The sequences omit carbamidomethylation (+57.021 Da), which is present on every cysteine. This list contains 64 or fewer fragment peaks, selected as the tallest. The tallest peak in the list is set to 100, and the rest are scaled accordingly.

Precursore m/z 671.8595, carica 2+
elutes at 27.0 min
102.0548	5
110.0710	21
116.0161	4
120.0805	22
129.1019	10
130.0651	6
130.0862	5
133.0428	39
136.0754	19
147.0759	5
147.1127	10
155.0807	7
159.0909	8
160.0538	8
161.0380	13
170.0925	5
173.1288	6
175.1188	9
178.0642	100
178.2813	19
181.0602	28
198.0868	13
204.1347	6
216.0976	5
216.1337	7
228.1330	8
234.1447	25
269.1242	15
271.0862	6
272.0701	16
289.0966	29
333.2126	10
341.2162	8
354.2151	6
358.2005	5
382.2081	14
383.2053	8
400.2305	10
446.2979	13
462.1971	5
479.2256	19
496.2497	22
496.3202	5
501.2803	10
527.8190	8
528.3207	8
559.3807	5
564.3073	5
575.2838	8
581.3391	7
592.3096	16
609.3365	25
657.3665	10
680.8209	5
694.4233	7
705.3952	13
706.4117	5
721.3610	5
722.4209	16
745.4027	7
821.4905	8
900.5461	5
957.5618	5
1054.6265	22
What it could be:
- CQPGNLNILVSK (confident, 99%)
PTMs: only the fixed ones; Formula: C57H99N17O18S; Precursor error: -2.3 ppm; Species: Homo sapiens; Observed mass: 1341.704 Da
Peaks accounted for:
* 129.1019 = y1-H2O
* 130.0862 = y1-NH3
* 133.0428 = a1
* 147.1127 = y1
* 216.1337 = y2-H2O
* 234.1447 = y2
* 269.1242 = internal-PGN
* 271.0862 = b2-H2O
* 272.0701 = b2-NH3
* 289.0966 = b2
* 333.2126 = y3
* 341.2162 = internal-LNI
* 382.2081 = internal-PGNL
* 446.2979 = y4
* 496.2497 = internal-PGNLN
* 527.8190 = y10++
* 528.3207 = y10++ isotope
* 559.3807 = y5
* 609.3365 = internal-PGNLNI
* 900.5461 = y8
* 1054.6265 = y10

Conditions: The sample material stems from Homo sapiens. The study asks how leader and follower cell subpopulations, isolated from a collectively invading cancer cell population by image-guided selection (SaGA), communicate during cooperative invasion. Conditioned media from the two subpopulations were compared by label-free proteomics to define differences in their secreted proteins. Sample details: material: conditioned medium; strain: follower subpopulation. Digest: trypsin. These are HCD spectra acquired on Thermo Orbitrap Fusion Lumos Tribrid.